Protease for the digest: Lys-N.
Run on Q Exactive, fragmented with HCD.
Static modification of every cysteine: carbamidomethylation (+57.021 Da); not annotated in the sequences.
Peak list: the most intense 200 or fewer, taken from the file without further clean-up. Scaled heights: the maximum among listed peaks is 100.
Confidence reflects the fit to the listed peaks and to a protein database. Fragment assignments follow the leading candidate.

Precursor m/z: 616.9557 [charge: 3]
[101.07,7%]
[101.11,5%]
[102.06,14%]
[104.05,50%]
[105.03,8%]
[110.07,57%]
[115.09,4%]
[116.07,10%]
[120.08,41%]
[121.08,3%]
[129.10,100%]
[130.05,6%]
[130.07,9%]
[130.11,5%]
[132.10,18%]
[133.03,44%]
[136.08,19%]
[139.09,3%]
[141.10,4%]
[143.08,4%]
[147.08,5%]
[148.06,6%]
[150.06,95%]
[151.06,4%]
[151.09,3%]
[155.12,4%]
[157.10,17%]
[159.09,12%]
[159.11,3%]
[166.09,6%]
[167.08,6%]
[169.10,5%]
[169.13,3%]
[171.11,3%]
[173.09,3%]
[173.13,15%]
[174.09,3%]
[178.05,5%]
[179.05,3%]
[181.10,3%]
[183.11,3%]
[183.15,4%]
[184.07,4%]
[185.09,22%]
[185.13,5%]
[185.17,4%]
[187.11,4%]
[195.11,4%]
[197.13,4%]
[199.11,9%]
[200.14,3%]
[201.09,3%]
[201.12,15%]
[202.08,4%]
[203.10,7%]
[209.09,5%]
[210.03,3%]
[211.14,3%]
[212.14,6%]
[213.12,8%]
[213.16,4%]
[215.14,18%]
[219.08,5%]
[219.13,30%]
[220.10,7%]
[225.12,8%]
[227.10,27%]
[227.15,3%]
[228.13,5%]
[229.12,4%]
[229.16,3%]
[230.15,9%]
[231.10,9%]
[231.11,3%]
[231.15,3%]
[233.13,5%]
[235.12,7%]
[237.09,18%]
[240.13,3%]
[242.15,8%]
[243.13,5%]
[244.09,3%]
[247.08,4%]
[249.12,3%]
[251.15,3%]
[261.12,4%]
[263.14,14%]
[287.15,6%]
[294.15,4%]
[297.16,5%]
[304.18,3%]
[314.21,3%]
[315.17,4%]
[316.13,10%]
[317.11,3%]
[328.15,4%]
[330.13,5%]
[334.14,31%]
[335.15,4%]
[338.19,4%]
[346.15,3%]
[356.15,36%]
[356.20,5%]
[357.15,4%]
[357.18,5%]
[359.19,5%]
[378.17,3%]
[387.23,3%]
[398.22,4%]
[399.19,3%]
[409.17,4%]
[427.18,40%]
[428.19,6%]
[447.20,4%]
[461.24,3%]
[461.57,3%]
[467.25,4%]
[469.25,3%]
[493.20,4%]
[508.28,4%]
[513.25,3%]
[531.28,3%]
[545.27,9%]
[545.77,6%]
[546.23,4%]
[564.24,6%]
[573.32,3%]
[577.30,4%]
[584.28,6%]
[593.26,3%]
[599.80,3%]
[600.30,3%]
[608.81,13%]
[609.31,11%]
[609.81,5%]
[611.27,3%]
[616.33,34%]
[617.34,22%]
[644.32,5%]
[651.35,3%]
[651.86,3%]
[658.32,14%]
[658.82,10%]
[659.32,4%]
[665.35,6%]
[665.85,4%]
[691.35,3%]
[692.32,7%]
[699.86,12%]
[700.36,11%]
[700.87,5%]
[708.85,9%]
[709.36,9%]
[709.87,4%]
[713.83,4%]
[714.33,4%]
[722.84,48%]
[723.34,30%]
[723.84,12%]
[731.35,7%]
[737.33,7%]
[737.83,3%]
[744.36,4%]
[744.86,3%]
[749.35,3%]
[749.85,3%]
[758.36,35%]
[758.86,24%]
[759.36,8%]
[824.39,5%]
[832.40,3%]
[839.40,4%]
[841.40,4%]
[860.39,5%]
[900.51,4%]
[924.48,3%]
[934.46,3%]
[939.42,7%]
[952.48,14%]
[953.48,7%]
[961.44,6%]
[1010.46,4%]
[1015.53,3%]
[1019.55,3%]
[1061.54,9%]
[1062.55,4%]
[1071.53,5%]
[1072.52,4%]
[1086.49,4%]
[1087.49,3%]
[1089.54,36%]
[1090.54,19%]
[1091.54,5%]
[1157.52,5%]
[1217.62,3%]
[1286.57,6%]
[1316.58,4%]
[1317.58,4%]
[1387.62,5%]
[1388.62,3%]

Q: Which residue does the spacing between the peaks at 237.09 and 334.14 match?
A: Subtraction gives 97.05, which matches the residue mass of proline (P) (97.05).

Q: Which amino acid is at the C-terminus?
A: Methionine, symbol M.

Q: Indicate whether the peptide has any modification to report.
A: Nope.

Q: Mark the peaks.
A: 150.06 -> y1; 237.09 -> y2; 334.14 -> y3; 1010.46 -> y9; 1157.52 -> y10; 230.15 -> b2; 359.19 -> b3; 577.30 -> b5; 692.32 -> b6; 839.40 -> b7; 952.48 -> b8; 1089.54 -> b9; 545.27 -> b9 2+; 658.32 -> b11 2+; 722.84 -> b12 2+; 758.36 -> b13 2+; 219.08 -> y2-H2O; 316.13 -> y3-H2O; 212.14 -> b2-H2O; 213.12 -> b2-NH3; 934.46 -> b8-H2O; 1071.53 -> b9-H2O; 713.83 -> b12-H2O 2+; 714.33 -> b12-NH3 2+; 749.35 -> b13-H2O 2+; 749.85 -> b13-NH3 2+; 841.40 -> b15-H2O 2+; 101.11 -> a1; 924.48 -> a8; 1061.54 -> a9; 330.13 -> internal-EEA; 356.15 -> internal-PEE; 378.17 -> internal-TEF; 398.22 -> internal-FLH; 427.18 -> internal-PEEA; 493.20 -> internal-HPEE; 513.25 -> internal-DFLH; 611.27 -> internal-PEEAPS; 102.06 -> imm(E); 104.05 -> imm(M); 110.07 -> imm(H); 120.08 -> imm(F); 121.08 -> imm(F) isotope; 151.06 -> y1 isotope; 335.15 -> y3 isotope; 357.15 -> internal-PEE isotope; 428.19 -> internal-PEEA isotope; 545.77 -> b9 2+ isotope; 658.82 -> b11 2+ isotope; 659.32 -> b11 2+ 2nd isotope; 723.34 -> b12 2+ isotope; 723.84 -> b12 2+ 2nd isotope; 758.86 -> b13 2+ isotope; 759.36 -> b13 2+ 2nd isotope; 953.48 -> b8 isotope; 1062.55 -> a9 isotope; 1072.52 -> b9-H2O isotope; 1090.54 -> b9 isotope; 1091.54 -> b9 2nd isotope

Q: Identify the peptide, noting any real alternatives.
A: KTEFADFLHPEEAPSM, 99%

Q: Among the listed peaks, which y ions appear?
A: y1, y2, y3, y9 and y10.